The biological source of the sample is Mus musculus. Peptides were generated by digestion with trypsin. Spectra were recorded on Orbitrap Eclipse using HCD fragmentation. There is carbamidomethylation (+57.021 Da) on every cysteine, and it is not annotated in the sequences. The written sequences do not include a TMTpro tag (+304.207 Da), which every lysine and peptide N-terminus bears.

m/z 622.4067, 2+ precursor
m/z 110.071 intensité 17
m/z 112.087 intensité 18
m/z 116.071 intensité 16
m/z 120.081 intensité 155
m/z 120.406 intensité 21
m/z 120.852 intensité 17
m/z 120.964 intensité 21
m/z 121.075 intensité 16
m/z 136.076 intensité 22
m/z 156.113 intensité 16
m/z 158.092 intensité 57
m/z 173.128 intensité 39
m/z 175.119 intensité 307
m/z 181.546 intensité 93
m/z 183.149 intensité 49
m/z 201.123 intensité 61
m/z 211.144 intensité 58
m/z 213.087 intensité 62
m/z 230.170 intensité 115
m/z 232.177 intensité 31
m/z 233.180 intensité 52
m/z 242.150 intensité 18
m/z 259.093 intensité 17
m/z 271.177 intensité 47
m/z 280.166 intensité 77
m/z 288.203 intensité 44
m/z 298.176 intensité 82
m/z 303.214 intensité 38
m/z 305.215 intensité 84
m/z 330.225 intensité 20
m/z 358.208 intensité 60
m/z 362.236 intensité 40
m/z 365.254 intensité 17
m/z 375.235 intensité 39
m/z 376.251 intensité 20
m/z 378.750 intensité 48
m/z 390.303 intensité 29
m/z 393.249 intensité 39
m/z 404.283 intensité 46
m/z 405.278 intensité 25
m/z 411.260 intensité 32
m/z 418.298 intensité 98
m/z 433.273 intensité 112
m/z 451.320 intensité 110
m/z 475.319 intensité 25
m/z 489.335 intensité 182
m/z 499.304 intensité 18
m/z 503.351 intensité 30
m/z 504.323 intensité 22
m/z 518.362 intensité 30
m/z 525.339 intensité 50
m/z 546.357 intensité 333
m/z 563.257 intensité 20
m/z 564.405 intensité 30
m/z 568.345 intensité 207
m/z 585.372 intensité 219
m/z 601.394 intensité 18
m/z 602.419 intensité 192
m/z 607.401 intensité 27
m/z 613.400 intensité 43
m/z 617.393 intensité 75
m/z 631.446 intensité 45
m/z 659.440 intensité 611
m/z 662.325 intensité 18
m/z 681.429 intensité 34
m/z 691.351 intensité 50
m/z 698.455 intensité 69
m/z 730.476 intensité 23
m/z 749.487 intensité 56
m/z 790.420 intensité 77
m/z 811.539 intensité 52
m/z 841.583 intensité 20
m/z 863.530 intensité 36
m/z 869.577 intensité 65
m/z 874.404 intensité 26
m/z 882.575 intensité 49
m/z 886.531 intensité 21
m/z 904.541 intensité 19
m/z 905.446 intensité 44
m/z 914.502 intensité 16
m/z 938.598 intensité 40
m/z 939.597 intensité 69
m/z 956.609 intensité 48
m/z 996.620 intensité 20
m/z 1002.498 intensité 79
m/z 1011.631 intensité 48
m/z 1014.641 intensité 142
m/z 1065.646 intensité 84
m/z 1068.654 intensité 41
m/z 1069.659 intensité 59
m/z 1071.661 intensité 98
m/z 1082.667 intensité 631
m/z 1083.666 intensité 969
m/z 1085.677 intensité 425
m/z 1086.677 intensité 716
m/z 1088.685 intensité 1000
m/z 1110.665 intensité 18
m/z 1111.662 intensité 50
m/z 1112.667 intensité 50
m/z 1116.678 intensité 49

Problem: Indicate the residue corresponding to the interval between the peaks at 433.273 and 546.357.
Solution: That is a gap of 113.084, so it matches leucine or isoleucine (L/I) (residue mass 113.084).

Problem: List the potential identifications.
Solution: GALLPLSLR
ID confidence: near certain, 99%

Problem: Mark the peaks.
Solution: b4 (659.44) | b3 (546.36) | y1 (175.12) | y5 (585.37) | y5-NH3 (568.35) | b2 (433.27) | cleaved tag (305.22) | int PLS (298.18) | int PLS-H2O (280.17) | y6 (698.46) | b6 (869.58) | y3-NH3 (358.21) | y1-NH3 (158.09) | y7 (811.54) | y8 (882.58) | b7 (956.61) | y2-NH3 (271.18) | a4 (631.45) | y2 (288.20) | p-H2O 2+ (613.40) | b1 (362.24) | b7-H2O (938.60) | y3 (375.24) | y6-NH3 (681.43) | int LPLS (411.26) | a3 (518.36) | a2 (405.28) | a6 (841.58) | R-NH3 immonium (112.09)

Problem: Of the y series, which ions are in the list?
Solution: y1, y2, y3, y5, y6, y7 and y8.

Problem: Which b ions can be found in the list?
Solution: b1, b2, b3, b4, b6 and b7.